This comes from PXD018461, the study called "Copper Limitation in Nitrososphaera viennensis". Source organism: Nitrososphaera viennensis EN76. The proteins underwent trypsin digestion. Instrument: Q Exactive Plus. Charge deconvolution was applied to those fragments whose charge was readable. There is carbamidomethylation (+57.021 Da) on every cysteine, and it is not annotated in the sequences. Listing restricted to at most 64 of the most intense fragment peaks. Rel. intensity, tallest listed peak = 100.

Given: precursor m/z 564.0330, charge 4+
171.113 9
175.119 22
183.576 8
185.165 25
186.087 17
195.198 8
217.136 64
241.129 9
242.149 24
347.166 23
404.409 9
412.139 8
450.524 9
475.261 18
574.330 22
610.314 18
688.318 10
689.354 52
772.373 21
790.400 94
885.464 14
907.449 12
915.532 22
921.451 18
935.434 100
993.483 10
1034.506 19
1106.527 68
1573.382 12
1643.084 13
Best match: MIQRENYVIGGAMTDVKGDR (confidence 99%)
PTMs: none | Error: -0.6 ppm | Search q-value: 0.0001 | Residues whose order the peaks leave open: M1-N6, G10-A12, G18-D19
Peak assignments: 175.119 -> y1; 347.166 -> y3; 475.261 -> y4; 574.330 -> y5; 689.354 -> y6; 790.400 -> y7; 921.451 -> y8; 1106.527 -> y11; 610.314 -> y12++; 772.373 -> b6; 935.434 -> b7; 1034.506 -> b8; 217.136 -> a2; 907.449 -> a7; 171.113 -> int IG; 186.087 -> int GGA; 242.149 -> int IQ